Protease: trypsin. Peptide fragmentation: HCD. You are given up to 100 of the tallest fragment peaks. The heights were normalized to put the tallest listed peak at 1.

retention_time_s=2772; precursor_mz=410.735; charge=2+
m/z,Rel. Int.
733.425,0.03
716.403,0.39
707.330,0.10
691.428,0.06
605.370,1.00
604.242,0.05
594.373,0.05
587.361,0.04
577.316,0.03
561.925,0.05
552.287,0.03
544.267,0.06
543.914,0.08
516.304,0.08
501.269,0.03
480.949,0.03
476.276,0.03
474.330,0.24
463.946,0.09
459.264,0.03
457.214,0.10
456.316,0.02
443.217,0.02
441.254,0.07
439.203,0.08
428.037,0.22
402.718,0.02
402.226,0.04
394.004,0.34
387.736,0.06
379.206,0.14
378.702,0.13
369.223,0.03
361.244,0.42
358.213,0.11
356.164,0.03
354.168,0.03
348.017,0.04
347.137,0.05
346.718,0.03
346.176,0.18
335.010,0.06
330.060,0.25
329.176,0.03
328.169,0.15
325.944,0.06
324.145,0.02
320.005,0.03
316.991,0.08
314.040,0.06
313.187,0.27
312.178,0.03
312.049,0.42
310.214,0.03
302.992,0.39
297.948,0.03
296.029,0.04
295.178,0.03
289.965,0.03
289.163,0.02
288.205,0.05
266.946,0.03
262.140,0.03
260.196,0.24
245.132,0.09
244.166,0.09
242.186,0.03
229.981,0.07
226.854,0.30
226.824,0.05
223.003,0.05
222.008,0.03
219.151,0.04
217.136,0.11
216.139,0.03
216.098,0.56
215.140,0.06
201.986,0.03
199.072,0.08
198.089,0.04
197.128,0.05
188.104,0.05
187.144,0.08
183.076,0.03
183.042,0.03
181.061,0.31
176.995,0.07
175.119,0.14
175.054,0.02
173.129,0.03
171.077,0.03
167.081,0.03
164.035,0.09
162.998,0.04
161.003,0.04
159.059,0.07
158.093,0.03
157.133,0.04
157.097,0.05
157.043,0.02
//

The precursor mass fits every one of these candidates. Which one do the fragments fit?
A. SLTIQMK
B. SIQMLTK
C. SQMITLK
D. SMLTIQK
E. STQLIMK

Candidate C.

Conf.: 99%
Ions assigned: 188.10: a2, 198.09: b2-H2O, 199.07: b2-NH3, 216.10: b2, 242.19: y2-H2O, 260.20: y2, 347.14: b3, 358.21: y6-H2O^2, 361.24: y3, 456.32: y4-H2O, 459.26: internal-MITL, 474.33: y4, 587.36: y5-H2O, 605.37: y5, 716.40: y6-NH3, 733.43: y6